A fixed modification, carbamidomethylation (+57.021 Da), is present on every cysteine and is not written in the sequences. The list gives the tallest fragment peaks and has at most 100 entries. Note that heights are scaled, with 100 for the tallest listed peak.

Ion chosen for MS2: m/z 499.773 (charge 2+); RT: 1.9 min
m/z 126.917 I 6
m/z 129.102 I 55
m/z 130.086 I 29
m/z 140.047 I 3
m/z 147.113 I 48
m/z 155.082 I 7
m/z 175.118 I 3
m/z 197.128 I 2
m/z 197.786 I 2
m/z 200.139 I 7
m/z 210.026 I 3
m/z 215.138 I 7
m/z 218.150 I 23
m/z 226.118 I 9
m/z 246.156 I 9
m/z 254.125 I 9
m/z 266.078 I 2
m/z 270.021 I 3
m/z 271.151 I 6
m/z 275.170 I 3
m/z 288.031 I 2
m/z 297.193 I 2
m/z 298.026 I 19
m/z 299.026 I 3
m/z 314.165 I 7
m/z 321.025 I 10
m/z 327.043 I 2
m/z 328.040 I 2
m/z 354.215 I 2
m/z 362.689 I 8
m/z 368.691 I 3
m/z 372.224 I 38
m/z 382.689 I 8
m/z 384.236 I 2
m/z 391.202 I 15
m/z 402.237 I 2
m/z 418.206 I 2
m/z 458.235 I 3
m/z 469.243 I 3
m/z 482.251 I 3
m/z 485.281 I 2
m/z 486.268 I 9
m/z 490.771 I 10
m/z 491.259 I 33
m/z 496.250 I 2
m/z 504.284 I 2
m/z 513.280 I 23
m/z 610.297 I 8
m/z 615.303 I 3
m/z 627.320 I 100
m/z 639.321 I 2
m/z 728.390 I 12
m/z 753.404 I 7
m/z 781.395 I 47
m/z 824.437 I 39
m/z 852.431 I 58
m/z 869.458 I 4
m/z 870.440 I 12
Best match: NRLENPGAK [almost certain, 99%]
Chemical formula: C41H71N15O14; Monoisotopic mass: 997.5305 Da; Intensity explained: 85%; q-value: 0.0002; Protein match: Ran GTPase-activating protein 1 (Rangap1, A0A2B4RA88); Position in protein: 136-144; Taxon: Stylophora pistillata; Measured neutral mass: 997.531 Da; Order not shown by the fragments: N1-R2
Identified fragments: {"y1-H2O": 129.102, "y1-NH3": 130.086, "y1": 147.113, "internal PG": 155.082, "y2-H2O": 200.139, "y2": 218.150, "internal PGA": 226.118, "b2-NH3": 254.125, "b2": 271.151, "y3": 275.170, "b5^2+": 314.165, "y4-H2O": 354.215, "b6^2+": 362.689, "y4": 372.224, "b7-NH3^2+": 382.689, "b3": 384.236, "b7^2+": 391.202, "b8-NH3^2+": 418.206, "y5-NH3": 469.243, "a4": 485.281, "y5": 486.268, "precursor-H2O^2+": 490.771, "precursor-NH3^2+": 491.259, "b4-NH3": 496.250, "b4": 513.280, "b5-NH3": 610.297, "b5": 627.320, "y7": 728.390, "a7": 753.404, "b7": 781.395, "a8": 824.437, "b8": 852.431}

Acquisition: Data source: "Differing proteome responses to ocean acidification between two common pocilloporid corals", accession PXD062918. Source organism: Stylophora pistillata. The protease here was trypsin. The fragmentation method was HCD.